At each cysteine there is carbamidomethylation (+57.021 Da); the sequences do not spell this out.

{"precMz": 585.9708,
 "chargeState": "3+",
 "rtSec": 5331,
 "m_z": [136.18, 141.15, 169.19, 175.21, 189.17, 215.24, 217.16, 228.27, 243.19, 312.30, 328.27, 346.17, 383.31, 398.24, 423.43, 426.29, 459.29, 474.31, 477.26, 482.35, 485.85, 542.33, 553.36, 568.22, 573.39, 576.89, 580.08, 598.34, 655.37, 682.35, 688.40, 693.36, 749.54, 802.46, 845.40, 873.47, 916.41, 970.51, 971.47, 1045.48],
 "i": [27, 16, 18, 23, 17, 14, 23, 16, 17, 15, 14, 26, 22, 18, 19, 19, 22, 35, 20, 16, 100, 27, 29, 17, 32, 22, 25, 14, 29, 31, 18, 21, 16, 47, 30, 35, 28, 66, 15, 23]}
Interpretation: (ac)-QSLGGLIEAYEAVAHR
Match confidence: 85%
Modifications: acetylation on the N-terminus
Chemical formula: C77H122N22O25
Explained intensity: 29%
Bonds covered: 10 of 15
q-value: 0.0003
Measured neutral mass: 1754.891 Da
Peaks accounted for: 175.21 [y1]; 312.30 [y2]; 383.31 [y3]; 482.35 [y4]; 553.36 [y5]; 682.35 [y6]; 845.40 [y7]; 423.43 [y7++]; 916.41 [y8]; 1045.48 [y9]; 598.34 [b6]; 693.36 [y13++ or b7-H2O]; 136.18 [imm(Y)]

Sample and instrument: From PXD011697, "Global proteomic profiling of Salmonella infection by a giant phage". Organism of origin: Salmonella phage SPN3US. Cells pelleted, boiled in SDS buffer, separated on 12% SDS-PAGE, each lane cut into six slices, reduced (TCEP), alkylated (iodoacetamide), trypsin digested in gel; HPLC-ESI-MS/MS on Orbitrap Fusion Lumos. Experimental condition: material: cells; medium: M9CA medium with glucose. Enzyme used for proteolysis: trypsin. Tandem mass spectra were obtained on Orbitrap Fusion Lumos. Fragment masses are of low resolution, good to about 0.5 m/z.